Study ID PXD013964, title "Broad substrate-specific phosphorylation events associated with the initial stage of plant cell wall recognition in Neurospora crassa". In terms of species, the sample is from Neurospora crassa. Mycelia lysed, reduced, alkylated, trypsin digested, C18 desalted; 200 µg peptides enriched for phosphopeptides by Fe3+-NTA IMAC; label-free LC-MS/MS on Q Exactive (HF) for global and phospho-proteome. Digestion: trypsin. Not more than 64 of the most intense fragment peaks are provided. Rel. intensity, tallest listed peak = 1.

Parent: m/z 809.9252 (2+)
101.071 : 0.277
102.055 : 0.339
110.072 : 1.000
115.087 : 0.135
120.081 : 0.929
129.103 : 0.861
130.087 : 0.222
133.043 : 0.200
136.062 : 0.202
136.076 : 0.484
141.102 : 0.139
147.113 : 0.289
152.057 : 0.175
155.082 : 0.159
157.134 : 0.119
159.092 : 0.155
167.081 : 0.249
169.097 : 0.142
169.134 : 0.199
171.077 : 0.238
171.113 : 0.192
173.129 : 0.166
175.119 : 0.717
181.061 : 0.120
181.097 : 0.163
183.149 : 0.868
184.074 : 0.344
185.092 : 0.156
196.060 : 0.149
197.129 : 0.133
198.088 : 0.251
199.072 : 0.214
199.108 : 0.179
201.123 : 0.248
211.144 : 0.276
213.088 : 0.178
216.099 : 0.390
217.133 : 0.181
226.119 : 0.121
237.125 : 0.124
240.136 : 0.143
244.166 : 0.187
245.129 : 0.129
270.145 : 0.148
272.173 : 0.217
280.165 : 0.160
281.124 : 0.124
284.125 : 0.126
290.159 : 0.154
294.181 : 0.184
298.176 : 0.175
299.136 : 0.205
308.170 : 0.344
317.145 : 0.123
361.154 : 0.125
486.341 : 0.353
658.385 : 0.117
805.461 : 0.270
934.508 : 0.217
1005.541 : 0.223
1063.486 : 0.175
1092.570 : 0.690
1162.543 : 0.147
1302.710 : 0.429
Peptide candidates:
  QSTPISAEFGDLVVR 99%
Modified residues: none | Chemical formula: C71H115N19O24 | Monoisotopic mass: 1617.8362 Da | Error: -0.2 ppm | Cleavages seen: 9 of 14
What each peak is: 175.119 [y1]; 486.341 [y4]; 658.385 [y6]; 805.461 [y7]; 934.508 [y8]; 1005.541 [y9]; 1092.570 [y10]; 1302.710 [y12]; 216.099 [b2]; 317.145 [b3]; 198.088 [b2-H2O]; 199.072 [b2-NH3]; 299.136 [b3-H2O]; 101.071 [a1]; 280.165 [PIS-H2O internal]; 298.176 [PIS internal]; 102.055 [imm E]; 120.081 [imm F]